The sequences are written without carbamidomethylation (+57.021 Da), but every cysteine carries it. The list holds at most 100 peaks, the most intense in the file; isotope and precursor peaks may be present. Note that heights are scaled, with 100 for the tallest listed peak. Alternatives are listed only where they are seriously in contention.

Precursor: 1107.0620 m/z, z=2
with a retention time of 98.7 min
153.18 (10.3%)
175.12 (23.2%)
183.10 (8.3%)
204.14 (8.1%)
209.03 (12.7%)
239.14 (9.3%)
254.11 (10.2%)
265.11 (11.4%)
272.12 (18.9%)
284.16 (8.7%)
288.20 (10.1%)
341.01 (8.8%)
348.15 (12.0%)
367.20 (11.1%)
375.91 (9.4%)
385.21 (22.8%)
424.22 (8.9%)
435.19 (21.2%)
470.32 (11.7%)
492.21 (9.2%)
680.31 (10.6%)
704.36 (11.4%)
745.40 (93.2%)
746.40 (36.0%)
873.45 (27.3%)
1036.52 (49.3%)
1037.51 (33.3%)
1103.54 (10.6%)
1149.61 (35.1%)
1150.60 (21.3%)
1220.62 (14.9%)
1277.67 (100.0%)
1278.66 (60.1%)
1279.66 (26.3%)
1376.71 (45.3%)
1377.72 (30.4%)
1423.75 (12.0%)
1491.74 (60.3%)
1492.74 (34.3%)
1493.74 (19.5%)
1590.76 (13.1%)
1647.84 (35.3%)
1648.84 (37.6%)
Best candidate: ISTTYGVDVGAIYQPSSWLR (99%)
Formula: C101H153N25O31 | Monoisotopic mass: 2212.1164 Da | Error: -3.2 ppm | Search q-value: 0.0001 | From protein: PorV/PorQ family protein (NITMOv2_2288, A0A0K2GCV8) | Location: 219-238 | Protein's organism: Nitrospira moscoviensis | Measured neutral mass: 2212.109 Da | Residues the ladder does not order: I1-Y5, G6-V7, G10-A11, P15-W18
Peaks accounted for:
ion	m/z
y1	175.12
internal TY	265.11
internal GVD	272.12
b3-H2O	284.16
y2	288.20
b4-H2O	385.21
internal YGVD	435.19
b7-H2O	704.36
y6	745.40
y6+i	746.40
y7	873.45
y8	1036.52
y8+i	1037.51
y9	1149.61
y9+i	1150.60
y11	1277.67
y11+i	1278.66
y11+2i	1279.66
y12	1376.71
y12+i	1377.72
y13	1491.74
y13+i	1492.74
y13+2i	1493.74
y15	1647.84
y15+i	1648.84

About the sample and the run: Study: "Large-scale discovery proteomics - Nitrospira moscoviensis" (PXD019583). The sample was taken from Nitrospira moscoviensis. The sample: run type: fraction series; strain: M-1; genome: NZ_CP011801.1; material: cells; medium: NOB mineral salts medium with nitrite; setting: membrane bioreactor, steady state; extract: soluble protein fraction, high pH reversed-phase fractionated; fraction: high pH fraction 7. Proteins were proteolysed with trypsin. Spectrometer: Q Exactive.